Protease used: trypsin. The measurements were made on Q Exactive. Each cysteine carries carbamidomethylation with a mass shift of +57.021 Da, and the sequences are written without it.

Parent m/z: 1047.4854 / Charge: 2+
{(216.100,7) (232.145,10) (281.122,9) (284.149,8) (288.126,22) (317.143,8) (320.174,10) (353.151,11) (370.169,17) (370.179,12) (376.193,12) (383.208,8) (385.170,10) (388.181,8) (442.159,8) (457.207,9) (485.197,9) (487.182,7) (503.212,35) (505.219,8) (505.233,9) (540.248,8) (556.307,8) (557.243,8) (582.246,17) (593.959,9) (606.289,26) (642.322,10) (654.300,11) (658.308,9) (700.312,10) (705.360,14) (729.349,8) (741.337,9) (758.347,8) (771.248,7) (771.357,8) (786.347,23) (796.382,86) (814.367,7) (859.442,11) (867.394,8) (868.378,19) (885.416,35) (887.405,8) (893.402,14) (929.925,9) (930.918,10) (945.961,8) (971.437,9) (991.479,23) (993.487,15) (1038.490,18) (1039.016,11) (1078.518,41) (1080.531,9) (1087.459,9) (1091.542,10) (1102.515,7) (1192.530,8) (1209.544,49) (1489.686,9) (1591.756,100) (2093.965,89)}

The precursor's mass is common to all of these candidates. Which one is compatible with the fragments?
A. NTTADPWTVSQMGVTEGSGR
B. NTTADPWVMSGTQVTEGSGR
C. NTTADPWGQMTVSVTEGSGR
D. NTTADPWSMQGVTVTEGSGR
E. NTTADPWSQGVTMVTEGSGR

Selected: B, NTTADPWVMSGTQVTEGSGR. Series b and y, matched ions: 14 for A, 16 for B, 13 for C, 12 for D and 12 for E.

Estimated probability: 99%
Ion assignments:
mz,ion
232.15,y(2)+
376.19,y(4)+
505.23,y(5)+
606.29,y(6)+
705.36,y(7)+
991.48,y(10)+
1078.52,y(11)+
1209.54,y(12)+
1591.76,y(15)+
796.38,y(15)++
216.10,b(2)+
317.14,b(3)+
388.18,b(4)+
503.21,b(5)+
786.35,b(7)+
885.42,b(8)+
1192.53,y(12)-NH3+
930.92,y(18)-H2O++
370.17,b(4)-H2O+
485.20,b(5)-H2O+
582.25,b(6)-H2O+
867.39,b(8)-H2O+
868.38,b(8)-NH3+
758.35,a(7)+
1038.49,p-H2O++
2093.97,p+
383.21,internal-PWV
385.17,internal-TADP
658.31,internal-PWVMSG